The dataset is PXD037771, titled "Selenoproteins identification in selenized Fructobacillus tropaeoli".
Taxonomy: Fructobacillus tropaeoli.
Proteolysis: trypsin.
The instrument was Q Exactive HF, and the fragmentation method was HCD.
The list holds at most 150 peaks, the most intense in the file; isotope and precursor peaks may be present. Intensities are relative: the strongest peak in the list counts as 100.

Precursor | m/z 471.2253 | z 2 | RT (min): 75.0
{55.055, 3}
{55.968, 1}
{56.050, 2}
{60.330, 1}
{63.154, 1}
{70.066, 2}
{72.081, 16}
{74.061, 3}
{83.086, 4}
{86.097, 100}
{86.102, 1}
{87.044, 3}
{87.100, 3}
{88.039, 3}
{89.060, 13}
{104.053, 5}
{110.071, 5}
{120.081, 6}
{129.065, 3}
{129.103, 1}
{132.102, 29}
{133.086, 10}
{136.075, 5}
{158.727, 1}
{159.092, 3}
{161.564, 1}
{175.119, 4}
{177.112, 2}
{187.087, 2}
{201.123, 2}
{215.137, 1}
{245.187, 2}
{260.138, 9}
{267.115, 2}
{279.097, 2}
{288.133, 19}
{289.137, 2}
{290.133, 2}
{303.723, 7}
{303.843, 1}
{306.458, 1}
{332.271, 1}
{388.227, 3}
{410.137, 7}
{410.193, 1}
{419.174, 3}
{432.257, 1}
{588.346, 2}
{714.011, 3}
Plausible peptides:
- TWMYDLL (confidence 75%)
Observed mass: 940.436 Da
Matched peaks: 74.061 (a1), 86.097 (L/I immonium), 87.100 (L/I immonium iso1), 88.039 (D immonium), 104.053 (M immonium), 132.102 (y1), 136.075 (Y immonium), 159.092 (W immonium), 245.187 (y2), 260.138 (a2), 279.097 (internal-YD), 288.133 (b2), 289.137 (b2 iso1), 410.137 (internal-MYD), 419.174 (b3)